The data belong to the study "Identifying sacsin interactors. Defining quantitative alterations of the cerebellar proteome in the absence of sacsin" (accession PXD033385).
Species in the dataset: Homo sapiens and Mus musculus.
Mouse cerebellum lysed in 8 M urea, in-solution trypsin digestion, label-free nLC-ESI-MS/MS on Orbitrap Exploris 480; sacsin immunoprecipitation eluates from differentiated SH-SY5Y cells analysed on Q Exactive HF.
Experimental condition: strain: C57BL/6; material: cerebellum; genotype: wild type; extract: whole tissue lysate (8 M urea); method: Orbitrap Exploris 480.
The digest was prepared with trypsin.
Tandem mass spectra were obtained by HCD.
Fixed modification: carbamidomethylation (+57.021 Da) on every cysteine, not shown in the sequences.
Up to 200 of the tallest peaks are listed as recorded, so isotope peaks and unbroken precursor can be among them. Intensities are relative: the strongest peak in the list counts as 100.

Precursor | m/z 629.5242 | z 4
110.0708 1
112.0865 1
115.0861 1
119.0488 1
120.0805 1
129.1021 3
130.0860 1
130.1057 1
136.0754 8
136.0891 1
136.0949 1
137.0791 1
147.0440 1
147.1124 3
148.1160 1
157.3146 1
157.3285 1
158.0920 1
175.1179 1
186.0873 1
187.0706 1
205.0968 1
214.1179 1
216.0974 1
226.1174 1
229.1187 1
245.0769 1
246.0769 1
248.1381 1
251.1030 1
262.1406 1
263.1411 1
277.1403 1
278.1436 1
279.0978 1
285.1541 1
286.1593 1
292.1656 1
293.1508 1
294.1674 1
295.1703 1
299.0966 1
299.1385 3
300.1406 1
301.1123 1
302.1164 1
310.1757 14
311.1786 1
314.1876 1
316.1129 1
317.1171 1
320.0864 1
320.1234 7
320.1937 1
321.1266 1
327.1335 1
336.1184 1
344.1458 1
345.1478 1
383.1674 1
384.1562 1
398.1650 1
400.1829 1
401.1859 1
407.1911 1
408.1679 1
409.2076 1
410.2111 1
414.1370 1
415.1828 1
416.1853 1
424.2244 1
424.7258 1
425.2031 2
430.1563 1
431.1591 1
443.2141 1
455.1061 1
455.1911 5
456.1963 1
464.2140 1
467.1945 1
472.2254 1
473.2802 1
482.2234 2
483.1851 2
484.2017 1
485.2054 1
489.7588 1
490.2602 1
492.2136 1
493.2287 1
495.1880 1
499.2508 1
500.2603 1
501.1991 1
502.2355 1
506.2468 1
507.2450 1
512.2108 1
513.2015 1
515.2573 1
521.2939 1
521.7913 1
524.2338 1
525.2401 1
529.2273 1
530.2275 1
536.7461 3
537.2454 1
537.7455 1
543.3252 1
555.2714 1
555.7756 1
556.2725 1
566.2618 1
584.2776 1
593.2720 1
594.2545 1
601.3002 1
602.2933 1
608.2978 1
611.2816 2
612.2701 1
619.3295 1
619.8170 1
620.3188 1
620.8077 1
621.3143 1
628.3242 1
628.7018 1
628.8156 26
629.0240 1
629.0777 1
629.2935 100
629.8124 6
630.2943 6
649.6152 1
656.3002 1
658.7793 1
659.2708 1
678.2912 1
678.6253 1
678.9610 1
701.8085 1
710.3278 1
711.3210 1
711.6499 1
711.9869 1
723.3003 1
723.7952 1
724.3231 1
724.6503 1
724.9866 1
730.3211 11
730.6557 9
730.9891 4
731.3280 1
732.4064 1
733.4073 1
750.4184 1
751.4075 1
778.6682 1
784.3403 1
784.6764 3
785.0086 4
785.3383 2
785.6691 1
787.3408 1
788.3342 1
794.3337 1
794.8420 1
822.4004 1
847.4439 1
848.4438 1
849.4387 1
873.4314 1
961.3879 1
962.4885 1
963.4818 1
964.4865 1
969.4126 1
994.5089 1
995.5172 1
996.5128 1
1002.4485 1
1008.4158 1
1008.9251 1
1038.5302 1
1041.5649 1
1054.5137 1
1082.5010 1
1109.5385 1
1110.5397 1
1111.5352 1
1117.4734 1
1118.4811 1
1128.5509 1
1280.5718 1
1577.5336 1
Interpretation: YYGVSSRDAAEEDERMYGSSSR (confidence 0.99)
Chemical formula: C103H155N31O41S
Theoretical neutral mass: 2514.0717 Da
Labelled peaks:
112.0865 imm. R-NH3
136.0754 imm. Y
137.0791 imm. Y isotope
158.0920 y1-NH3
175.1179 y1
299.1385 a2
300.1406 a2 isotope
327.1335 b2
384.1562 b3
407.1911 b7++
472.2254 y8++
493.2287 y5
536.7461 y9++
537.2454 y9++ isotope
537.7455 y9++ 2nd isotope
594.2545 y10++
656.3002 y6
658.7793 y11++
678.2912 y18+++
678.6253 y18+++ isotope
678.9610 y18+++ 2nd isotope
711.3210 y19+++
711.6499 y19+++ isotope
711.9869 y19+++ 2nd isotope
723.3003 y12++
723.7952 y12++ isotope
730.3211 y20+++
730.6557 y20+++ isotope
730.9891 y20+++ 2nd isotope
731.3280 y20+++ 3rd isotope
784.6764 y21+++
785.0086 y21+++ isotope
785.3383 y21+++ 2nd isotope
785.6691 y21+++ 3rd isotope
787.3408 y7
794.3337 y14++
794.8420 y14++ isotope
1008.4158 y18-NH3++
1008.9251 y18-NH3++ isotope
Looks chimeric with: HRPDLIDFDK (2+), giving y1 147.1124, y2 262.1406, b2 294.1674, y3 409.2076, b4 506.2468, y4 524.2338, b5 619.3295, b7 847.4439, b8 994.5089, b9 1109.5385